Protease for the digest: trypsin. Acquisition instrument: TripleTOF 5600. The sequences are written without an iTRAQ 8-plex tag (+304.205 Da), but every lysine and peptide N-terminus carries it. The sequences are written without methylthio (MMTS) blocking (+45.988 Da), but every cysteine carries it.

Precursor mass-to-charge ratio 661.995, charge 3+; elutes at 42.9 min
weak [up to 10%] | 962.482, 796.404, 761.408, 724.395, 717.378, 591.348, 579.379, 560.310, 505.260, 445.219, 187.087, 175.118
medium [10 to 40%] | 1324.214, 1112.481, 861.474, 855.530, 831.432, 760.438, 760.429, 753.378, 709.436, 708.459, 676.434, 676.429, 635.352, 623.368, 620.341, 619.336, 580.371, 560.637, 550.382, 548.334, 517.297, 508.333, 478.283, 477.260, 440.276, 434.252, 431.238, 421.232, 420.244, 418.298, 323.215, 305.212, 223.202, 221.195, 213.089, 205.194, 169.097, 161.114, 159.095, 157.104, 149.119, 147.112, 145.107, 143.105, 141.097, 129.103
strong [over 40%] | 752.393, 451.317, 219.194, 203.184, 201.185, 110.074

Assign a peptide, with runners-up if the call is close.
DGWPAMCIHGDK
P(correct): 0.99

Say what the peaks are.
451.317 is y1+, 623.368 is y3+, 760.429 is y4+, 420.244 is b1+, 477.260 is b2+, 831.432 is b5+, 962.482 is b6+, 548.334 is y2-H2O+, 635.352 is a3+, 110.074 is immonium H, 305.212 is tag ion

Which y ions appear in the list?
y1, y3 and y4.

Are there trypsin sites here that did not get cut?
It has none.

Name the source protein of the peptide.
Probable ATP-dependent RNA helicase DDX17 (DDX17, Q92841), residues 441 to 452.